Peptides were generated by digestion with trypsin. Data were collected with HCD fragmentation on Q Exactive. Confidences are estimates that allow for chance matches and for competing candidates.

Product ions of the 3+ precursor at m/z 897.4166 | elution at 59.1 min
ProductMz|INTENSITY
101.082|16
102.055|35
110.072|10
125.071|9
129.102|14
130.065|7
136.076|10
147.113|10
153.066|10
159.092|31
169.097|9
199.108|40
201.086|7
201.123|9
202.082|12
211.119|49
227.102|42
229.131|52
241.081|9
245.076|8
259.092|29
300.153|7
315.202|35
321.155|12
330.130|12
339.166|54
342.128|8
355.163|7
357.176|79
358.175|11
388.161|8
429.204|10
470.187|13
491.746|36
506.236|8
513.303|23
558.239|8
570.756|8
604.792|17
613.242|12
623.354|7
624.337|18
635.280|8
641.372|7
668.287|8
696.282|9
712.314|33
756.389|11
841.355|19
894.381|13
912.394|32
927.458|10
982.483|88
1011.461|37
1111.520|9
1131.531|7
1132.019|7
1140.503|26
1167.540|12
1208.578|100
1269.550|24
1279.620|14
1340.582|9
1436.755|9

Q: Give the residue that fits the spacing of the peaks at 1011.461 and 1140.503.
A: The separation is 129.042, consistent with glutamate (E) at residue mass 129.043.

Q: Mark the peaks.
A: y1 +K (147.113), y3 +PA (315.202), y5 +PT (513.303), y7 +DQ (756.389), y9 +PE (982.483), y9^2+ (491.746), y10 +E (1111.520), y11 +P (1208.578), y11^2+ (604.792), y12 +A (1279.620), b3 +(pyro)-QKD (355.163), b5 +EE (613.242), b6 +V (712.314), b7 +E (841.355), b8 +A (912.394), b9 +V (1011.461), b9^2+ (506.236), b10 +E (1140.503), b10^2+ (570.756), b11 +E (1269.550), b11^2+ (635.280), b12 +A (1340.582), y1-H2O (129.102), y2-NH3 (201.123), y6-H2O (623.354), y6-NH3 (624.337), b8-H2O (894.381), internal AP (169.097), internal PT (199.108), internal EA (201.086), internal PE (227.102), internal EE-H2O (241.081), internal DE (245.076), internal EE (259.092), internal VEA (300.153), internal EEA (330.130), internal PED (342.128), internal PEDQ (470.187), internal PEDQPT (668.287), internal PEPEDQ (696.282), Imm-E (102.055)

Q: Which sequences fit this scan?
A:
#1 (pyro)-QKDEEVEAVEEAAAPEPEDQPTPAK (confidence 99%)

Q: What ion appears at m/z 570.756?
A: What appears at m/z 570.756 is b10^2+, namely the first 10 residues (QKDEEVEAVE), charge 2+.

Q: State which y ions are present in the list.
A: y1, y3, y5, y7, y9, y10, y11 and y12.